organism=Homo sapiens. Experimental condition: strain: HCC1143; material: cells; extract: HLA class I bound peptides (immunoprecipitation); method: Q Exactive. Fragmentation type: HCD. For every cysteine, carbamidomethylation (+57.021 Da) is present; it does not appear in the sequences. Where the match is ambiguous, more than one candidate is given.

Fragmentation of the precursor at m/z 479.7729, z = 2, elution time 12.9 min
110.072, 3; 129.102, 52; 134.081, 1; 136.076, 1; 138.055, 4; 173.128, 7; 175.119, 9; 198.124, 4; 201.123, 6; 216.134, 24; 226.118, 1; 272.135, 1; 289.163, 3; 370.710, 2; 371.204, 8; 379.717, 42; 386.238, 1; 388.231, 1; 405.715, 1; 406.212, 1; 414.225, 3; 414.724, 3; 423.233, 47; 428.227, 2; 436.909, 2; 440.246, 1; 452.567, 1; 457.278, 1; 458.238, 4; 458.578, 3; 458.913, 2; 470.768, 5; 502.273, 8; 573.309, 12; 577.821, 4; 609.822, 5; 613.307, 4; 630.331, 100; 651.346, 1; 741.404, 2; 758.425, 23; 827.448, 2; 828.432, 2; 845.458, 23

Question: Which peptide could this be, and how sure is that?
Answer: ISKGANVNR
Confidence: very strong
Also possible: -

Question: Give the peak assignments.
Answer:
- y6, 630.331
- y8(2+), 423.233
- y7(2+), 379.717
- SK internal, 216.134
- y7, 758.425
- y8, 845.458
- y5, 573.309
- y1, 175.119
- y4, 502.273
- y3-17, 371.204
- a2, 173.128
- b2, 201.123
- precursor-18(2+), 470.768
- SK-18 internal, 198.124
- y6-17, 613.307
- y8-17(2+), 414.724
- y8-18(2+), 414.225
- y2, 289.163
- y8-18, 827.448
- y8-17, 828.432
- y7-17, 741.404
- b4, 386.238
- y3, 388.231
- b5, 457.278
- y2-17, 272.135
- b5-17, 440.246

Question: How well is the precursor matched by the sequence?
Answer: The error is -4.5 ppm relative to the theoretical m/z of 479.7751.

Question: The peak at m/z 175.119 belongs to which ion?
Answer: You are looking at y1 at m/z 175.119, which corresponds to the last residue (R), charge 1+.

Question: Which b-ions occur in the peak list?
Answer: b2, b4 and b5.